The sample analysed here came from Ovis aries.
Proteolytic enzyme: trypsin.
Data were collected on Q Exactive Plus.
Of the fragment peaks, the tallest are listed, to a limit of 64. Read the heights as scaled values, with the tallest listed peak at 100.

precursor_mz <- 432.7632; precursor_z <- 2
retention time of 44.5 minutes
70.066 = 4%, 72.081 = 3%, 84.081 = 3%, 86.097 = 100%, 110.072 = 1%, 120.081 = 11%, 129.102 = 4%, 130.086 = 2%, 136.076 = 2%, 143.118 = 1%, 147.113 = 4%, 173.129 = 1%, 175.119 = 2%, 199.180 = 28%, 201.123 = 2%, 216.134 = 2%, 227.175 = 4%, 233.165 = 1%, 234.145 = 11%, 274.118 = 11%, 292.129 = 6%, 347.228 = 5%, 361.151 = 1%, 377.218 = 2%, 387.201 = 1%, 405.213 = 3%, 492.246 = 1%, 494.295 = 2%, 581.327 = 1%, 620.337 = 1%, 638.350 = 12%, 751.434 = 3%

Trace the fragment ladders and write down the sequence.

The precursor ion (m/z 432.7632, charge 2+) has a neutral mass of 863.512 Da.

With water plus a proton (19.018) as the starting point, the y ladder from the C-terminus reads:
y1 147.113: +128.095 = K
y2 234.145: +87.032 = S
y3 347.228: +113.083 = L/I
y4 494.295: +147.067 = F
y5 581.327: +87.032 = S
y6 638.350: +57.023 = G
y7 751.434: +113.084 = L/I
Delta (MH+ - last y): 113.09 = L/I

The peptide assignment is LLGSFLSK, for which the calculated mass is 863.512 Da. The ladders do not distinguish L from I.

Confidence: 99%
Marked peaks: 84.081 (immonium K-NH3); 86.097 (immonium L/I); 120.081 (immonium F); 129.102 (y1-H2O); 130.086 (y1-NH3); 147.113 (y1); 173.129 (internal LS-CO); 199.180 (a2); 201.123 (internal LS); 216.134 (y2-H2O); 227.175 (b2); 234.145 (y2); 274.118 (internal GSF-H2O); 292.129 (internal GSF); 347.228 (y3); 405.213 (internal LGSF); 494.295 (y4); 581.327 (y5); 620.337 (y6-H2O); 638.350 (y6); 751.434 (y7)